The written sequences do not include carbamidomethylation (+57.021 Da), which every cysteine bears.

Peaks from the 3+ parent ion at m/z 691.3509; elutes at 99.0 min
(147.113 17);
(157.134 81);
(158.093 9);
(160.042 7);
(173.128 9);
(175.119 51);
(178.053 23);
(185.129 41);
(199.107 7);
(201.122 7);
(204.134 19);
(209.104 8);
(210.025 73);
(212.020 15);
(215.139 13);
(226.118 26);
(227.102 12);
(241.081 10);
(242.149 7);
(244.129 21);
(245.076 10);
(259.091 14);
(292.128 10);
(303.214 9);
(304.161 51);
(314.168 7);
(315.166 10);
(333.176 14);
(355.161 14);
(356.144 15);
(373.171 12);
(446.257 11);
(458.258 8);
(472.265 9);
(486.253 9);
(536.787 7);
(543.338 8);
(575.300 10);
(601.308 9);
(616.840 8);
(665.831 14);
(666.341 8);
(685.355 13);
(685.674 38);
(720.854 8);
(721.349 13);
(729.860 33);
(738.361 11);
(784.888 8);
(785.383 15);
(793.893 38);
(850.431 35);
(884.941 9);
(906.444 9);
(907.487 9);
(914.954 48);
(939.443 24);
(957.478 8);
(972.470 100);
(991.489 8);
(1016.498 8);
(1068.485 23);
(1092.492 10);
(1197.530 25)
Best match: KDELQQEEEQLLREER
Reliability: good
Modified residues: none
Elemental formula: C85H142N26O34
Error: +6.1 ppm
Share of listed intensity explained: 55%
Backbone bonds with an ion: 11 of 15
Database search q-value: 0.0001
Species: Homo sapiens
Order not shown by the fragments: Q10-E14
Fragment ions: 175.119 [y1], 304.161 [y2], 472.265 [y7 2+], 536.787 [y8 2+], 601.308 [y9 2+], 665.831 [y10 2+], 729.860 [y11 2+], 793.893 [y12 2+], 850.431 [y13 2+], 914.954 [y14 2+], 972.470 [y15 2+], 244.129 [b2], 373.171 [b3], 486.253 [b4], 884.941 [b14 2+], 158.093 [y1-NH3], 720.854 [y11-H2O 2+], 721.349 [y11-NH3 2+], 784.888 [y12-H2O 2+], 785.383 [y12-NH3 2+], 906.444 [y14-NH3 2+], 226.118 [b2-H2O], 227.102 [b2-NH3], 355.161 [b3-H2O], 356.144 [b3-NH3], 458.258 [a4], 685.674 [precursor-NH3 3+], 241.081 [int EE-H2O], 242.149 [int LQ], 245.076 [int DE], 259.091 [int EE]

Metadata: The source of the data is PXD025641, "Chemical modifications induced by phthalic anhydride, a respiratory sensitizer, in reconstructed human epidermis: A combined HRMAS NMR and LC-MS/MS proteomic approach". Species: Homo sapiens. Conditions of this sample: material: reconstructed human epidermis; treatment: phthalic anhydride (13C). Protease for the digest: trypsin. Instrument | Q Exactive HF.